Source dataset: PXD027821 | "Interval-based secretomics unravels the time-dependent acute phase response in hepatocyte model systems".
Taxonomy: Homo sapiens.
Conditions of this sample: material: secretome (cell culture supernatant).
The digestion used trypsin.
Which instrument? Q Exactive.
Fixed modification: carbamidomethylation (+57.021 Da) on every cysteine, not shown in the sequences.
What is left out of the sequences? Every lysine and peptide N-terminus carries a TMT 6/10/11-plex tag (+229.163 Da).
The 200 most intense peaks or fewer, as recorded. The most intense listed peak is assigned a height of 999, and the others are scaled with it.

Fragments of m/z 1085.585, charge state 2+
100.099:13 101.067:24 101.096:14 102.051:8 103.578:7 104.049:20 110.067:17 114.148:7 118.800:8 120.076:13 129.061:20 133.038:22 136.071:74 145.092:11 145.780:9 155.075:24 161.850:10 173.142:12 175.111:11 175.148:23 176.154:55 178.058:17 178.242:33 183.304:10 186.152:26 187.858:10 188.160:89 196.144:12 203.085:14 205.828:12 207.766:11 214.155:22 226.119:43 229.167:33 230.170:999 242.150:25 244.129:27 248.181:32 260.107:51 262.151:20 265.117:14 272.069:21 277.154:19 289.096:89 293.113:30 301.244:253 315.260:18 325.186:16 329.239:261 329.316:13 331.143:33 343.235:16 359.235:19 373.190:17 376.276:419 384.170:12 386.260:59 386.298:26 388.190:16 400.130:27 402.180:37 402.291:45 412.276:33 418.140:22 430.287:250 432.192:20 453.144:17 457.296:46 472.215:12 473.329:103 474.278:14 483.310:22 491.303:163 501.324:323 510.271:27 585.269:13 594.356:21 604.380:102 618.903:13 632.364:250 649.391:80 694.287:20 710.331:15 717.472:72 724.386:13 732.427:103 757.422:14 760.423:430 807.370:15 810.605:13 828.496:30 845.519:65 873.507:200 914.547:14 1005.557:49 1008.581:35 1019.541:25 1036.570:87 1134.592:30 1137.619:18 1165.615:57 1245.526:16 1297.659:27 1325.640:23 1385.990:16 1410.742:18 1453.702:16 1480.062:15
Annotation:
internal AM 203.09
internal QL-CO 214.16
tag ion 230.17
internal QL 242.15
internal MQ 260.11
internal YE-CO 265.12
internal LY 277.15
internal CQ 289.10
internal YE 293.11
a1 301.24
b1 329.24
internal AMQ 331.14
internal MQL 373.19
y1 376.28
internal ECQ-H2O 400.13
internal CQL 402.18
a2 402.29
b2-H2O 412.28
internal ECQ 418.14
b2 430.29
internal TAMQ 432.19
internal YEC 453.14
a3 473.33
y2-NH3 474.28
b3-H2O 483.31
y2 491.30
b3 501.32
b4 632.36
y4 717.47
a5 732.43
b5 760.42
y5-NH3 828.50
b6 873.51
y6 1005.56
a7 1008.58
b7-NH3 1019.54
b7 1036.57
y7 1134.59
a8 1137.62
b8 1165.62
y8 1297.66
b9 1325.64
y9 1410.74
b10 1453.70
Top hit: VTAMQLYECQLIDK
Reliability: 0.99
Mods: only the fixed ones
Monoisotopic mass: 2169.1579 Da
Matched intensity: 76%
Bond coverage: 12 of 13
Organism: Homo sapiens
Observed mass: 2169.155 Da
Order taken from the database: none